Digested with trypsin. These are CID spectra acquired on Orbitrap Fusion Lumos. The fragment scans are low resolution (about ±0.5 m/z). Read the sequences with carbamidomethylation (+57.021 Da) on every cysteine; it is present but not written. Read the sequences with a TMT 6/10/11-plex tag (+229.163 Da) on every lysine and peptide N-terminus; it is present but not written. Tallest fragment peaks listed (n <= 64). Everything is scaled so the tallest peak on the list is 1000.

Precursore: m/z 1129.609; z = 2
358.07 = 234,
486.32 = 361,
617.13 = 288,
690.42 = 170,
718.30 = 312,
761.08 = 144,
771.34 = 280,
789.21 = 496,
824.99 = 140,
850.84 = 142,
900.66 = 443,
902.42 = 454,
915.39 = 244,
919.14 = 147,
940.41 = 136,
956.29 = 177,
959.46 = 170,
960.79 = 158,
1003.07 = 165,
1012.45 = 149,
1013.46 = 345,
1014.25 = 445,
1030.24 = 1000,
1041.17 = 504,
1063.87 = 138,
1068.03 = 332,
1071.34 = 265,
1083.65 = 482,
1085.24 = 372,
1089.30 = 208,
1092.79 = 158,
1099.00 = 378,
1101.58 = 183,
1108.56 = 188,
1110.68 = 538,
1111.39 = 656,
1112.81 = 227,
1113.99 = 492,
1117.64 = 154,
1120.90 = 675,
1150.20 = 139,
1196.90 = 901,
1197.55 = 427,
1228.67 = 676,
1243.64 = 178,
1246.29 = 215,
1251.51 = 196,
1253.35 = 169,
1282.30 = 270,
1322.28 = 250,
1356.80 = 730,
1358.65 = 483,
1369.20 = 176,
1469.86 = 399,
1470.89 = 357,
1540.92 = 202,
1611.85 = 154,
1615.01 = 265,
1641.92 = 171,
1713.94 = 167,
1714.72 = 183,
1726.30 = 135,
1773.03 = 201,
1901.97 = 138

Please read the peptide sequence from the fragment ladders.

Precursor neutral mass is 2257.203 Da (m/z 1129.609, charge state 2+).

In the y series, reading runs from the C-terminus and begins at water plus a proton (19.018):
y? 900.66: +881.64 = an unread stretch
y? 1013.46: +112.80 = L/I
y? 1228.67: +215.21 = possibly N + T, or Q + S
y? 1356.80: +128.13 = Q
y? 1469.86: +113.06 = L/I
y? 1540.92: +71.06 = A
y? 1641.92: +101.00 = T
y? 1773.03: +131.11 = M
The last y ion falls 485.18 short of MH+, which corresponds to possibly Q + Q, after taking off the terminal +229.16

Reading from the N-terminal end, the b series starts at a proton (1.007):
b1 358.07: +357.06 = Q with the terminal +229.16
b2 486.32: +128.25 = Q
b3 617.13: +130.81 = M
b4 718.30: +101.17 = T
b5 789.21: +70.91 = A
b6 902.42: +113.21 = L/I
b7 1030.24: +127.82 = Q
b8 1117.64: +87.40 = S
b10 1358.65: +241.01 = possibly L/I + Q
b12 1615.01: +256.36 = possibly Q + Q
b13 1713.94: +98.93 = V
Subtract the last b ion from the whole peptide (MH+, less water): 526.26 = an unread stretch

Across the two ladders, b 1117.64 to the complement of y 1013.46: 128.12 = Q

The steps fix QQMTALQSQL{256.36}V{526.26}, where a mass stands for residues that they leave open. Read L as L or I.

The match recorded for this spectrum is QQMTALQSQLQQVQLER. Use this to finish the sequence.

QQ accounts for the 256.36 gap (calc. 256.117).
QLER accounts for the 526.26 gap (calc. 526.286).
Its calculated mass is 2257.205 Da, and the precursor gives 2257.203.

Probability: 99%
Matched peaks: 358.07 b1, 486.32 b2, 617.13 b3, 690.42 a4, 718.30 b4, 771.34 b5-H2O, 789.21 b5, 900.66 y7, 902.42 b6, 1012.45 b7-H2O, 1013.46 y8, 1030.24 b7, 1117.64 b8, 1120.90 p-H2O^2+, 1228.67 y10, 1356.80 y11, 1358.65 b10, 1469.86 y12, 1470.89 y12 isotope, 1540.92 y13, 1615.01 b12, 1641.92 y14, 1713.94 b13, 1773.03 y15